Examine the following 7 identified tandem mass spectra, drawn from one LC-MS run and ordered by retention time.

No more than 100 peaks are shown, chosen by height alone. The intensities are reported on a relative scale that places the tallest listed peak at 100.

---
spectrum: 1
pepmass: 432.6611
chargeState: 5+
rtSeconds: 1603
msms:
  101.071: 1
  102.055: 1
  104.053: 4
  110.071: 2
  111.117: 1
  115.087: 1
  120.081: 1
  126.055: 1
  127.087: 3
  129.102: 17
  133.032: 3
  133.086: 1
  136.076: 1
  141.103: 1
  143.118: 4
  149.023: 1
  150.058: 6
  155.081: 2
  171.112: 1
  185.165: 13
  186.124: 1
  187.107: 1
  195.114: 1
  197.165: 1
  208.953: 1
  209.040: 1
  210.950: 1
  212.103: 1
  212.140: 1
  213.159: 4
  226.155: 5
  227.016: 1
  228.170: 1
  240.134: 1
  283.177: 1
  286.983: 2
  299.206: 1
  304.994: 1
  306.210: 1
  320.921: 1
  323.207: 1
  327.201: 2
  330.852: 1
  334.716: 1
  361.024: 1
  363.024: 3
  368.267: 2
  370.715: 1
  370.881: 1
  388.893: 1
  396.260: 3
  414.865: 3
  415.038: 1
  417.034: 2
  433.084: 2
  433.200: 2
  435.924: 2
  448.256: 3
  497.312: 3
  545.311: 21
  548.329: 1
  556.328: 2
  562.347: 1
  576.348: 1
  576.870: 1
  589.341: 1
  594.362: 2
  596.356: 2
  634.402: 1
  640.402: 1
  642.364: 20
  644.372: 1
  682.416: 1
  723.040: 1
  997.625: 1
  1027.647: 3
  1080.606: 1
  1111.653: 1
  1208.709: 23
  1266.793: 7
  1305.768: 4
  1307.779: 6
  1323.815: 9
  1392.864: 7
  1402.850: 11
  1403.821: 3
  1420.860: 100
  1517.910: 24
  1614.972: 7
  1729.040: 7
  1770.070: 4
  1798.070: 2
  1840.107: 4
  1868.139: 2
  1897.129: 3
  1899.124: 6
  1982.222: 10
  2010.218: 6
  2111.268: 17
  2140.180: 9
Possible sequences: {"LVKEKKLQGKGPGGPPPKGLM": "90%"}
Bonds covered: 10 of 20; Precursor neutral mass: 2158.269 Da; Residues the ladder does not order: L1-V2, K3-K10, G11-G13
Explained peaks: 1420.860 = b14, 1517.910 = b15, 545.311 = y5, 642.364 = y6, 185.165 = a2, 1402.850 = b14-H2O, 1982.222 = a20, 1614.972 = b16, 1392.864 = a14, 2010.218 = b20, 150.058 = y1, 226.155 = PK internal, 104.053 = imm M, 213.159 = b2, 143.118 = GL-CO internal, 1840.107 = b18, 1897.129 = b19, 448.256 = y4, 1403.821 = b14-NH3, 396.260 = PKGL internal, 127.087 = GP-CO internal, 155.081 = GP internal, 171.112 = GL internal, 283.177 = KGP internal, 323.207 = PPK internal, 212.103 = GPG internal, 576.870 = b10 2+, 299.206 = KGL internal, 195.114 = PP internal, 228.170 = VK internal, 682.416 = b13 2+, 102.055 = imm E, 101.071 = imm Q, 186.124 = GK internal

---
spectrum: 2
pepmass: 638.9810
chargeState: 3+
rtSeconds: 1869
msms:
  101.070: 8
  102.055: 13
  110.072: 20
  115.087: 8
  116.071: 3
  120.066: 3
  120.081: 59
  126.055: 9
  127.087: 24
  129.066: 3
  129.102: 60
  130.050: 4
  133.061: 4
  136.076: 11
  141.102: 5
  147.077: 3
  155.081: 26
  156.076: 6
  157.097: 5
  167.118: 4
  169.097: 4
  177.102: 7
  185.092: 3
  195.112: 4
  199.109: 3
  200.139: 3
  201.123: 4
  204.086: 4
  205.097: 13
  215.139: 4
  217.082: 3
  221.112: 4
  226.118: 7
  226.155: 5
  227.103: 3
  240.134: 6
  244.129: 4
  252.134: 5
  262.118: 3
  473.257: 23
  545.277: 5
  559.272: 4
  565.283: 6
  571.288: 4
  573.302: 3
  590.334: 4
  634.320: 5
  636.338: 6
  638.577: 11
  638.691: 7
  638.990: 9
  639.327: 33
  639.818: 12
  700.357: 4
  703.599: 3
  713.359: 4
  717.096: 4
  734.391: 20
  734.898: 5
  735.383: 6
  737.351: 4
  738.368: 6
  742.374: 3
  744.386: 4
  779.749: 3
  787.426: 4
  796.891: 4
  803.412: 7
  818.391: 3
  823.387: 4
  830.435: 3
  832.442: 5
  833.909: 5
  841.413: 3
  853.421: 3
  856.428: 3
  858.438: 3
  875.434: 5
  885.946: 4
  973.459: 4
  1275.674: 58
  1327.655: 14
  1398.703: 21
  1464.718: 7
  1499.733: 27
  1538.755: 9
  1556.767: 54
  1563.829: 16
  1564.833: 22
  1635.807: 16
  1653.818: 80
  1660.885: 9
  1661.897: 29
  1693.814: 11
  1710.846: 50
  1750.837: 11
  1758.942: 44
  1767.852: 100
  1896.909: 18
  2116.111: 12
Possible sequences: {"FGGPGTASRPSSSRSYVTT": "99%"}
Bonds covered: 9 of 18; Precursor neutral mass: 1913.921 Da; Residues the ladder does not order: S8-V17
Explained peaks: 1767.852 = y18, 1653.818 = y16, 120.081 = imm F, 1556.767 = y15, 1710.846 = y17, 1499.733 = y14, 155.081 = GP internal, 127.087 = GP-CO internal, 1398.703 = y13, 1635.807 = y16-H2O, 1327.655 = y12, 102.055 = y1-H2O, 205.097 = b2, 1693.814 = y17-NH3, 1750.837 = y18-NH3, 136.076 = imm Y, 1538.755 = y15-H2O, 177.102 = a2, 157.097 = PS-CO internal, 875.434 = y18-H2O 2+, 221.112 = y2, 201.123 = VT internal, 185.092 = PS internal, 262.118 = b3, 120.066 = y1

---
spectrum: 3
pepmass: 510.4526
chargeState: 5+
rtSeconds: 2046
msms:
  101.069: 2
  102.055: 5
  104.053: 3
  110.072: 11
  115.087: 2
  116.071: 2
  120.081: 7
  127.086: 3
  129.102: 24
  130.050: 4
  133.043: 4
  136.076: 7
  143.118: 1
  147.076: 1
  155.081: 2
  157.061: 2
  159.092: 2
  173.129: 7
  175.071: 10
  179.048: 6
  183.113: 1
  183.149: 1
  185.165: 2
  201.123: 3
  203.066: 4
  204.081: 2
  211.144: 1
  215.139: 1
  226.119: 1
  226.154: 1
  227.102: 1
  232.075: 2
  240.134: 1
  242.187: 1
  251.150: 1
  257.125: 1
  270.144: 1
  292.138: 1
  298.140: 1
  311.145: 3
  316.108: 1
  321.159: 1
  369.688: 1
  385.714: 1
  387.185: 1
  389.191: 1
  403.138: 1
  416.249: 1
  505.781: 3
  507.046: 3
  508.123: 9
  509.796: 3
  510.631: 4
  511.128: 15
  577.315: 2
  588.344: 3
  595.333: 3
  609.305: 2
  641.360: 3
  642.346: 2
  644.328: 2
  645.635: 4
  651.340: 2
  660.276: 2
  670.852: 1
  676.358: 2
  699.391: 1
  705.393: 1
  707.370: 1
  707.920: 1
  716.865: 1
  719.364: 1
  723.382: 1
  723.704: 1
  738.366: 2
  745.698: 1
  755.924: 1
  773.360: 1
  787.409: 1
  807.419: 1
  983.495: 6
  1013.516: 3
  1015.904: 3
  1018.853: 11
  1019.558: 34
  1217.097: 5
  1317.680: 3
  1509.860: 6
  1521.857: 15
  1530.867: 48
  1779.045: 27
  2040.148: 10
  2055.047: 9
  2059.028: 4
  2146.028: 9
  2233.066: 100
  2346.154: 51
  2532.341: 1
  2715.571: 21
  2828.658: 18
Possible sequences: {"DSISSKLKEC[+57.0215]C[+57.0215]EKPLLEKSHC[+57.0215]": "90%"}
Bonds covered: 10 of 20; Precursor neutral mass: 2547.227 Da; Residues the ladder does not order: S5-K13, P14-L15, E17-K18
Explained peaks: 2233.066 = y18, 2346.154 = y19, 110.072 = imm H, 175.071 = a2, 2146.028 = y17, 179.048 = y1, 983.495 = y8, 1217.097 = y20 2+, 102.055 = imm E, 133.043 = imm C(cam), 203.066 = b2, 507.046 = precursor-NH3 5+, 660.276 = y5, 403.138 = y3, 773.360 = y6, 316.108 = y2, 387.185 = y6 2+, 416.249 = ISSK internal, 298.140 = b3-H2O

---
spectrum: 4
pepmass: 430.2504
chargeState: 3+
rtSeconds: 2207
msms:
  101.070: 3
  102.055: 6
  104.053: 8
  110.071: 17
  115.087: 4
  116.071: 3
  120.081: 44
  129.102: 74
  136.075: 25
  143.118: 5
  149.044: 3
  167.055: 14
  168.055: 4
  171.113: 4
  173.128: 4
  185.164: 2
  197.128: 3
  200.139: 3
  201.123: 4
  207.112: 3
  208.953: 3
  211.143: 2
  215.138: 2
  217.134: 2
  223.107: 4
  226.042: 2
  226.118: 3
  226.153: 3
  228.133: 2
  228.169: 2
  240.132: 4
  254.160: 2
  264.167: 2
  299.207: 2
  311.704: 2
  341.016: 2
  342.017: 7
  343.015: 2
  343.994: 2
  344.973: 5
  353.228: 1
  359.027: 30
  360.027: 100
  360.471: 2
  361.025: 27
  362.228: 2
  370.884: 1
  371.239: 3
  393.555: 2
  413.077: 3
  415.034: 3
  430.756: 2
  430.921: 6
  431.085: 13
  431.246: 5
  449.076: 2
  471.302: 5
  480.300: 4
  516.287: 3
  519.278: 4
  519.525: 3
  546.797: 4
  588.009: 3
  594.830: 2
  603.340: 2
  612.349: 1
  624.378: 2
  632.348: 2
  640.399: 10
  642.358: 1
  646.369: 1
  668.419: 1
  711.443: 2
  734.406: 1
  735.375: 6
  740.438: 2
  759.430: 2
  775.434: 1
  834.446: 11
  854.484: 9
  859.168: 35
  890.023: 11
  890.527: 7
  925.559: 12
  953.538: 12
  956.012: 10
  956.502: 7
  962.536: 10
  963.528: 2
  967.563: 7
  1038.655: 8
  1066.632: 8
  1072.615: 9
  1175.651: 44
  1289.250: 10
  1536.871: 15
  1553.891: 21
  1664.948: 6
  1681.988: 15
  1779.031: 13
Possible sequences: {"LGGVKVERQVFG": "99%"}
Bonds covered: 8 of 11; Precursor neutral mass: 1287.729 Da; Residues the ladder does not order: E7-Q9, F11-G12
Explained peaks: 1175.651 = y11, 120.081 = imm F, 834.446 = y7, 962.536 = y8, 1066.632 = b10, 967.563 = b9, 735.375 = y6, 102.055 = imm E, 143.118 = a2, 223.107 = y2, 171.113 = b2, 101.070 = imm Q, 200.139 = a3, 228.133 = b3

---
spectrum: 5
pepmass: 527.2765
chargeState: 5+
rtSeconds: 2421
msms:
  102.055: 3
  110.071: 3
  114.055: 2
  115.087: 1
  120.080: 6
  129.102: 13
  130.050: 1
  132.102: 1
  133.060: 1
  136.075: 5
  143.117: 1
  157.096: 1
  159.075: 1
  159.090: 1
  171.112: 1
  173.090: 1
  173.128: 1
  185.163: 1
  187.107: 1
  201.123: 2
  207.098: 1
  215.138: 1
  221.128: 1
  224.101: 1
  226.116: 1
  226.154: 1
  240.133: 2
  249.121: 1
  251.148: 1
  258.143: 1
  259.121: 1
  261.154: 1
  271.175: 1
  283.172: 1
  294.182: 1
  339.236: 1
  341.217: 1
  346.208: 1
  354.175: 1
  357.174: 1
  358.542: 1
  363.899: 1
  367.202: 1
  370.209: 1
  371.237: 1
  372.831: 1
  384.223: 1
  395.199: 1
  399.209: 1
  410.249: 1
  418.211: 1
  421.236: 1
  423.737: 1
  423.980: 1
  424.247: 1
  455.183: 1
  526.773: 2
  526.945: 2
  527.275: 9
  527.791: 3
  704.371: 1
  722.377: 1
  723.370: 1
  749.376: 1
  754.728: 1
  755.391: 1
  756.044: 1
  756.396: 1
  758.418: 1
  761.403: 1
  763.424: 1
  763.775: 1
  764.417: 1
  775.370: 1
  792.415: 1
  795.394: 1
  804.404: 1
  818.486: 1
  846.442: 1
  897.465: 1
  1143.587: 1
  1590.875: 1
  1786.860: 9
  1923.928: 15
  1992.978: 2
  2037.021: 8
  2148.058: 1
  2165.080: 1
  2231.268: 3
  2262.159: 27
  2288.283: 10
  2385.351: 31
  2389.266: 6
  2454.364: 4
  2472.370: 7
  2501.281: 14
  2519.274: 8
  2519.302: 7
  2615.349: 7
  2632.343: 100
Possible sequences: {"[+42.0106]-AEKPKLHYFNARGRMESTRWL": "90%"}
Bonds covered: 7 of 20; Precursor neutral mass: 2631.346 Da; Residues the ladder does not order: E2-K3, Y8-W20
Explained peaks: 2632.343 = precursor, 2262.159 = y18, 1923.928 = y15, 2501.281 = b20, 527.275 = precursor 5+, 1786.860 = y14, 2037.021 = y16, 2519.302 = y20, 120.080 = imm F, 136.075 = imm Y, 102.055 = imm E, 110.071 = imm H, 114.055 = b1, 2165.080 = y17, 2148.058 = y17-NH3, 159.090 = imm W, 722.377 = y17 3+, 132.102 = y1, 226.116 = b4-NH3 2+, 423.737 = b7 2+, 339.236 = PKL internal, 346.208 = b6-H2O 2+, 399.209 = NARG internal, 754.728 = y18 3+

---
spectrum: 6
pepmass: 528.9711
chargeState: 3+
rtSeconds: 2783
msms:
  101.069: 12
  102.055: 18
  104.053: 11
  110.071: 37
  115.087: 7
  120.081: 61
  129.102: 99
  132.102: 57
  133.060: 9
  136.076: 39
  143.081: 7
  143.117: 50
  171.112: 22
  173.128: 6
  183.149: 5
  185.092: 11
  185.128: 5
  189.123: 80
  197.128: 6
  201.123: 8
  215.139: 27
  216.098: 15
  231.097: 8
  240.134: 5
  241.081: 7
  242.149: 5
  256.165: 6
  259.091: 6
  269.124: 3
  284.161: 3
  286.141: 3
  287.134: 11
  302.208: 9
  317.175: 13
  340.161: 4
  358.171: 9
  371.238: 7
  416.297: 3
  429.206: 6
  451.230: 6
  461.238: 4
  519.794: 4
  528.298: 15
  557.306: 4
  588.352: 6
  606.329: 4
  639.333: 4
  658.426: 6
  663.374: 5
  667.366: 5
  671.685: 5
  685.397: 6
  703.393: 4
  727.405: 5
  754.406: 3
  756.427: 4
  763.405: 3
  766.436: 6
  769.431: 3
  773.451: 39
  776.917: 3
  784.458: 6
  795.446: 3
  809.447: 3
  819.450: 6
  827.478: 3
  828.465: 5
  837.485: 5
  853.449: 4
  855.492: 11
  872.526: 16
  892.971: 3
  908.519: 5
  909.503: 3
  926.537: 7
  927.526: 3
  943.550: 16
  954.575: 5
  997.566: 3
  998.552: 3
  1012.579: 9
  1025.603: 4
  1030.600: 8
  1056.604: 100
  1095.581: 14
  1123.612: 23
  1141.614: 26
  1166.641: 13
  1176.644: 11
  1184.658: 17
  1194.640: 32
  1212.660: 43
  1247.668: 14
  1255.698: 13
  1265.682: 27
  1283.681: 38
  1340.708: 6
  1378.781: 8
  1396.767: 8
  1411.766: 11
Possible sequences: {"EEGKKLVAASQAALGL": "99%"}
Bonds covered: 10 of 15; Precursor neutral mass: 1583.891 Da; Residues the ladder does not order: G3-L6, S10-Q11
Explained peaks: 189.123 = y2, 132.102 = y1, 1212.660 = b12, 1283.681 = b13, 1194.640 = b12-H2O, 1265.682 = b13-H2O, 1141.614 = b11, 1123.612 = b11-H2O, 171.112 = y2-H2O, 102.055 = a1, 1184.658 = a12, 1255.698 = a13, 855.492 = b8, 287.134 = ASQ internal, 302.208 = y3, 358.171 = AASQ internal, 1378.781 = b14-H2O, 231.097 = a2, 1396.767 = b14, 241.081 = b2-H2O, 926.537 = b9, 259.091 = b2, 784.458 = b7, 256.165 = AAL internal, 766.436 = b7-H2O, 685.397 = b6, 667.366 = b6-H2O, 242.149 = VAA internal, 837.485 = b8-H2O, 727.405 = b15 2+, 908.519 = b9-H2O, 909.503 = b9-NH3, 269.124 = ASQ-H2O internal

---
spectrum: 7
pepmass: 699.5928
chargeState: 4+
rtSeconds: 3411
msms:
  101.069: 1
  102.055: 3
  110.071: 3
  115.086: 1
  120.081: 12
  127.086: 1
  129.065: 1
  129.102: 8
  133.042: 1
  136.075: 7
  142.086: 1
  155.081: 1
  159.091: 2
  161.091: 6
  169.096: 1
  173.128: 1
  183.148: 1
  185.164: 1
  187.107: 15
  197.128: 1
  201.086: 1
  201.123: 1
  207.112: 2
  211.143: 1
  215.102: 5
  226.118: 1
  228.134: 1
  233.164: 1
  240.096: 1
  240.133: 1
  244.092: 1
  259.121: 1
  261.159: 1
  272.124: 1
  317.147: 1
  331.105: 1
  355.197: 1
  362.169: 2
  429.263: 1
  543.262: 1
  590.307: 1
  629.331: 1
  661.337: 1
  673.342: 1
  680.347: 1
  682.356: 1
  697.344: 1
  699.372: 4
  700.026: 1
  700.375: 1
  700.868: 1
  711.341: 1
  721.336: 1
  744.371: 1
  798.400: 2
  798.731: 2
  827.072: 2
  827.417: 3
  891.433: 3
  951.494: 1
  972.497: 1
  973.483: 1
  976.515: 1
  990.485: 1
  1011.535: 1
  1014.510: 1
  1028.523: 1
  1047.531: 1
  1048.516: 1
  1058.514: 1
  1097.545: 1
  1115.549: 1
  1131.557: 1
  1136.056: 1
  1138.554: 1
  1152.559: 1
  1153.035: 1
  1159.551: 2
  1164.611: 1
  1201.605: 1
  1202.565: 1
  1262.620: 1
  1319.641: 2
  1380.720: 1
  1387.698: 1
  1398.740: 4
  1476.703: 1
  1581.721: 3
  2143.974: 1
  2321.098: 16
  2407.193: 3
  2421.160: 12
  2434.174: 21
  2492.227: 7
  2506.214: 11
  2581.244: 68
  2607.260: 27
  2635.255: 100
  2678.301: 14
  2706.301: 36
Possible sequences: {"DVFIGRYYTVFDRDNNRVGFAEAA": "90%"}
Bonds covered: 13 of 23; Precursor neutral mass: 2794.342 Da; Residues the ladder does not order: D1-V2, G5-Y8, F11-D12, R13-D14, N15-R17, G19-A21
Explained peaks: 2635.255 = b22, 2581.244 = y22, 2706.301 = b23, 2607.260 = a22, 2434.174 = y21, 2321.098 = y20, 187.107 = a2, 2678.301 = a23, 120.081 = imm F, 2506.214 = b21, 136.075 = imm Y, 161.091 = y2, 215.102 = b2, 891.433 = y16 2+, 102.055 = imm E, 1581.721 = y14, 1319.641 = y12, 362.169 = b3, 233.164 = FI-CO internal, 744.371 = b18 3+, 711.341 = b17 3+, 201.123 = TV internal, 173.128 = TV-CO internal, 1048.516 = y10, 201.086 = AE internal, 272.124 = y3-H2O, 1136.056 = b19-NH3 2+, 1115.549 = b9, 1097.545 = b9-H2O, 1476.703 = b12, 261.159 = FI internal

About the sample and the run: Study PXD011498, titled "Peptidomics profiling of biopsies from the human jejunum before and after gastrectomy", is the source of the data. The biological source of the sample is Homo sapiens. Recorded for this sample: material: jejunum biopsy tissue; extract: peptides, guanidine HCl homogenate, acetonitrile precipitation, HLB solid phase extraction, reduced and alkylated. Keep in mind that nobody digested this sample with a protease before measuring it. Data acquired on Q Exactive.